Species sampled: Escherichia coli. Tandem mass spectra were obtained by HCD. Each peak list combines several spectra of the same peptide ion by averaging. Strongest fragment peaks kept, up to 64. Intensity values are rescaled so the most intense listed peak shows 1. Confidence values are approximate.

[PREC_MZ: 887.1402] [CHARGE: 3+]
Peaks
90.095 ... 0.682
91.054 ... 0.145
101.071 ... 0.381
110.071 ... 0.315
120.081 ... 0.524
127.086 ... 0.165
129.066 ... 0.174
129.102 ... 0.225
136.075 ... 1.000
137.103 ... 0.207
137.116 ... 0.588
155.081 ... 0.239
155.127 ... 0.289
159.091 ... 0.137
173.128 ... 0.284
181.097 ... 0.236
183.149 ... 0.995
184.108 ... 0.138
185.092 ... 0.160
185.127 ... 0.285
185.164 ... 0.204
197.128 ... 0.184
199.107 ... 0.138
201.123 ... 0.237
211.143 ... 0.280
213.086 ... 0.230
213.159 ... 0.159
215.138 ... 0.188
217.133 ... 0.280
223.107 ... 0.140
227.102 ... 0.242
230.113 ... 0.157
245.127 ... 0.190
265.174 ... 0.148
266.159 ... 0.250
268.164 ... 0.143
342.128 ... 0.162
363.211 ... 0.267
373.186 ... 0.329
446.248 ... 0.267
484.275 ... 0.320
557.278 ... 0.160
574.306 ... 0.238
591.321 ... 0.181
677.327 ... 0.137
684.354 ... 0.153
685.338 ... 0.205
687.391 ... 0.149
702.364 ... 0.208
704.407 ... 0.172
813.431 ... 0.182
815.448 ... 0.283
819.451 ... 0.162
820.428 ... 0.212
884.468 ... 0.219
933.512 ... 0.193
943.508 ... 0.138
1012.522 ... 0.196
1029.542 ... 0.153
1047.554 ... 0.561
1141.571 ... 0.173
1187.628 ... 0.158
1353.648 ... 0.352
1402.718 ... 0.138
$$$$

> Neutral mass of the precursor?
The expression (m/z − 1.00728) × 3 evaluates to 2658.399 Da.

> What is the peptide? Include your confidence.
AGTPEK(+8)LDLNPIGTGPFQLQQYQK(+8) - 0.99

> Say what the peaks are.
136.075 = immonium Y, 137.116 = y1-18, 1047.554 = b10, 120.081 = immonium F, 101.071 = a2, 373.186 = internal-PFQ, 155.127 = y1, 815.448 = y6, 446.248 = y3, 363.211 = internal-PEK(+8), 266.159 = y2-17, 574.306 = y4, 820.428 = b8, 702.364 = y5, 685.338 = y5-17, 933.512 = b9, 591.321 = internal-PEK(+8)LD, 129.066 = b2, 704.407 = internal-PEK(+8)LDL, 557.278 = y4-17, 1187.628 = y9, 230.113 = b3, 1029.542 = b10-18, 687.391 = b7-18, 265.174 = y2-18, 268.164 = internal-PIG, 943.508 = y7, 1402.718 = y12

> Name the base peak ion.
The peak at m/z 136.075 is assigned to immonium Y, which represents the immonium ion of tyrosine.